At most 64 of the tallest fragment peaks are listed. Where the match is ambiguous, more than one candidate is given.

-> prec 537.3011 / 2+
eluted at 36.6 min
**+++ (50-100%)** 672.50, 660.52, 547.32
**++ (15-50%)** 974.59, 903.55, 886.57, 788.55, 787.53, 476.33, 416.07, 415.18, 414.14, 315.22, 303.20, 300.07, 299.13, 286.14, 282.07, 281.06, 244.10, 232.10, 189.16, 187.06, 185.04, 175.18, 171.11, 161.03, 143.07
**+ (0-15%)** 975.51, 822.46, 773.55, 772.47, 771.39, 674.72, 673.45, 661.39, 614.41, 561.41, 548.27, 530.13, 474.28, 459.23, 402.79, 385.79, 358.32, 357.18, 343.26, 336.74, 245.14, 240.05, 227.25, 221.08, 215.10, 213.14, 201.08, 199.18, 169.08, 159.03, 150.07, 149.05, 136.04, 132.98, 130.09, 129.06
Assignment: VADQIATLSR - secure, 99%
Formula: C45H80N14O16
Monoisotopic mass: 1072.5877 Da
Matched intensity: 35%
Bond coverage: 7 of 9
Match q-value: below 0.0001
Source protein: 3-methyl-2-oxobutanoate hydroxymethyltransferase (panB, A0R087)
Precursor neutral mass: 1072.588 Da
Explained peaks:
175.18  y1 +R
476.33  y4 +TLS
547.32  y5 +A
660.52  y6 +I
788.55  y7 +Q
903.55  y8 +D
974.59  y9 +A
171.11  b2 +VA
286.14  b3 +D
414.14  b4 +Q
143.07  a2
548.27  y5+i
661.39  y6+i
975.51  y9+i

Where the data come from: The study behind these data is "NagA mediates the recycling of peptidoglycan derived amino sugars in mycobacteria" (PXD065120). The sample comes from Mycolicibacterium smegmatis. Sample details: material: whole cells; medium: Middlebrook 7H9; time: mid-exponential phase (OD600 0.8); genotype: wild type. The digest was prepared with trypsin. Which instrument? Orbitrap Fusion. Fragment tolerance: 0.5 m/z.